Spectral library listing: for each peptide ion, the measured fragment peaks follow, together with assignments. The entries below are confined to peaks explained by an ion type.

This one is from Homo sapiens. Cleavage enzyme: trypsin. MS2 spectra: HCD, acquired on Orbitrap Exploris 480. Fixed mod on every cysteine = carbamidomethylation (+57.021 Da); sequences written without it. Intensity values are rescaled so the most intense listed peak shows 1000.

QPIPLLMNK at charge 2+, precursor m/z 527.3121
715.418   1000 y6
518.306   907 prec-H2O^2+
358.213   649 y6^2+
129.102   524 y1-H2O
261.156   317 y2
208.109   308 b2-H2O
209.092   306 b2-NH3
505.281   304 y4
147.113   277 y1
644.413   269 b6-H2O
392.197   253 y3
183.149   234 int. PI-CO
828.504   206 y7
775.458   205 b7-H2O
226.119   198 b2
618.365   169 y5
890.487   166 b8-NH3
324.229   158 int. IPL
211.144   150 int. PI
130.086   150 y1-NH3
244.130   122 y2-NH3
889.500   119 b8-H2O
531.330   109 b5-H2O
321.193   107 b3-H2O
Assignment confidence: 0.99

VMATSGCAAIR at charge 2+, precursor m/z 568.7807
906.447   1000 y9
175.119   824 y1
203.122   792 a2
835.411   438 y8
231.117   412 b2
734.364   360 y7
157.133   293 int. AI-CO
647.332   234 y6
1037.489   131 y10
185.128   116 int. AI
888.437   87 y9-H2O
302.154   83 b3
173.092   59 int. AT
590.305   58 y5
203.084   56 int. MA
145.097   50 int. AT-CO
409.206   44 y8-H2O^2+
Assignment confidence: 0.99

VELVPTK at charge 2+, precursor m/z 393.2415
201.124   1000 a2
86.097   943 immonium L/I
229.118   378 b2
345.214   341 y3
147.113   145 y1
129.102   144 y1-H2O
84.081   95 immonium K-NH3
102.055   87 immonium E
84.045   67 immonium E-H2O
248.161   57 y2
130.086   55 y1-NH3
342.202   36 b3
557.366   35 y5
Assignment confidence: 0.98